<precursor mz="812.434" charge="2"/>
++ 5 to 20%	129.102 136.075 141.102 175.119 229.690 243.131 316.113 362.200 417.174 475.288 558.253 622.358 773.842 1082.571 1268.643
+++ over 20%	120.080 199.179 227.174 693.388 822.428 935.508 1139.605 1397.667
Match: LIEEGFIEAFLNTK, 99%
Modifications: none
Formula: C76H118N16O23
Calculated mass: 1622.8556 Da
Explained intensity: 87%
Bonds covered: 10 of 13
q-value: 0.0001
Protein match: protein-N(pi)-phosphohistidine--D-fructose phosphotransferase (VC_1826, Q9KR21)
Protein positions: 123-136
Taxon: Vibrio cholerae
Measured neutral mass: 1622.853 Da
Stretches of unproven order: N12-K14
Annotated peaks: [(120.080, "F immonium"), (129.102, "y1-H2O"), (199.179, "a2"), (227.174, "b2"), (243.131, "int(IE)"), (316.113, "int(EEG)"), (362.200, "y3"), (475.288, "y4"), (622.358, "y5"), (693.388, "y6"), (822.428, "y7"), (935.508, "y8"), (1082.571, "y9"), (1139.605, "y10"), (1268.643, "y11"), (1397.667, "y12")]

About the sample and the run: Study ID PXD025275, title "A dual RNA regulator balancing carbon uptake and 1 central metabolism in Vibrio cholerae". Sample from Vibrio cholerae O1 biovar El Tor str. N16961. The sample: material: cell lysate immunoprecipitate; genotype: wild type with SPA-tagged vcdP over-expression plasmid; treatment: anti-FLAG pull-down; medium: LB; time: mid-log phase. The proteins had been digested by trypsin. Fragment spectra were generated by HCD and measured on Q Exactive Plus.